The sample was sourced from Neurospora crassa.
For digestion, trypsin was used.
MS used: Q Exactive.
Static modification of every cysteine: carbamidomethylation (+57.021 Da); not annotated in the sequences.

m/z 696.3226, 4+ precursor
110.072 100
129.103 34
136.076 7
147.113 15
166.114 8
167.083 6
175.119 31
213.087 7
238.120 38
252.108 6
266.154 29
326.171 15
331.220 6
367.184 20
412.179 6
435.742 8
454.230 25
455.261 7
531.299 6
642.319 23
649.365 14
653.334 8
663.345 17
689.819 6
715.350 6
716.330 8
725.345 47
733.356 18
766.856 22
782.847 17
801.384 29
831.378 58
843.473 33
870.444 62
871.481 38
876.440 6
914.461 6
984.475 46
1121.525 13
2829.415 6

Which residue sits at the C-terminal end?
The residue is arginine (R).

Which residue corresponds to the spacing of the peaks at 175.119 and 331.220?
Delta = 156.101; match: arginine (R) (residue mass 156.101).

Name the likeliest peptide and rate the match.
RIQEDIDNHPDAQLMSADSDAERR
ID confidence: 0.99
Competing matches: none

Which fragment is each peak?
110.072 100 imm(H)
129.103 34 none
136.076 7 none
147.113 15 none
166.114 8 y2++
167.083 6 none
175.119 31 y1
213.087 7 int PD
238.120 38 none
252.108 6 int NH
266.154 29 y4++
326.171 15 none
331.220 6 y2
367.184 20 y6++
412.179 6 int PDAQ
435.742 8 none
454.230 25 none
455.261 7 none
531.299 6 y4
642.319 23 b5
649.365 14 none
653.334 8 none
663.345 17 none
689.819 6 y12++
715.350 6 y6-H2O
716.330 8 y6-NH3
725.345 47 y13++
733.356 18 y6
766.856 22 b13++
782.847 17 y14++
801.384 29 none
831.378 58 y15++
843.473 33 none
870.444 62 b7
871.481 38 none
876.440 6 none
914.461 6 none
984.475 46 b8
1121.525 13 b9
2829.415 6 none

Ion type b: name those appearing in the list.
b5, b7, b8, b9 and b13.

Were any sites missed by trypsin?
The chain stayed uncut after R1 and R23, which makes 2.